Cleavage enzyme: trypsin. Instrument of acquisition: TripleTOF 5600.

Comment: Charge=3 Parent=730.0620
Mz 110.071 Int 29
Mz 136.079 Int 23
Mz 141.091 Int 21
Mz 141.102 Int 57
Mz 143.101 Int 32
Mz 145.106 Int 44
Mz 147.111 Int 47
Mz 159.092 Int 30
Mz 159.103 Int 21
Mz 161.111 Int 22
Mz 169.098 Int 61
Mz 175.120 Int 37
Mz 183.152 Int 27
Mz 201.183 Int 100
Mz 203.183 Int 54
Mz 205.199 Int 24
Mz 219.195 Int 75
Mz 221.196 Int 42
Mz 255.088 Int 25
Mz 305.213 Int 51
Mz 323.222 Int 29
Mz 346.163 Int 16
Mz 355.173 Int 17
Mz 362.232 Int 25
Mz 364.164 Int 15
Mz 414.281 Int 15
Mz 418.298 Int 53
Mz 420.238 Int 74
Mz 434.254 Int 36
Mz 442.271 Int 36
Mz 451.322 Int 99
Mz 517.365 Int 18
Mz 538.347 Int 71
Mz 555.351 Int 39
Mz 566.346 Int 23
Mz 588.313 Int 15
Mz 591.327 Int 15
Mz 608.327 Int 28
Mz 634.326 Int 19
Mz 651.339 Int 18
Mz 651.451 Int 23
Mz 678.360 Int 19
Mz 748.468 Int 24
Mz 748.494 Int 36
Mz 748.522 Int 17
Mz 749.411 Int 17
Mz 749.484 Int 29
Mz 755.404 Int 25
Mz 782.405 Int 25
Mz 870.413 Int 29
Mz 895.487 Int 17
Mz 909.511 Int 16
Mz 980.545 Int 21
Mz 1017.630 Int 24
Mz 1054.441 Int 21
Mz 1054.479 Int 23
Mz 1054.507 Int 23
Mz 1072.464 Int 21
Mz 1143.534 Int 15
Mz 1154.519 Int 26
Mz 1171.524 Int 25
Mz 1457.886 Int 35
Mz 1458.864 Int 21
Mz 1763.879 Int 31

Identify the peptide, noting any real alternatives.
{"(itraq8)-N(deam)STFDDSVPATPLSK(itraq8)": 0.99}

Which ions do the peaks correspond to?
m/z 305.213: cleaved tag
m/z 420.238: b1
m/z 451.322: y1
m/z 538.347: y2
m/z 608.327: b3
m/z 748.494: y4
m/z 782.405: y12-17^2
m/z 870.413: b5
m/z 1017.630: y7
m/z 1054.479: b7-18
m/z 1072.464: b7
m/z 1154.519: b8-17
m/z 1171.524: b8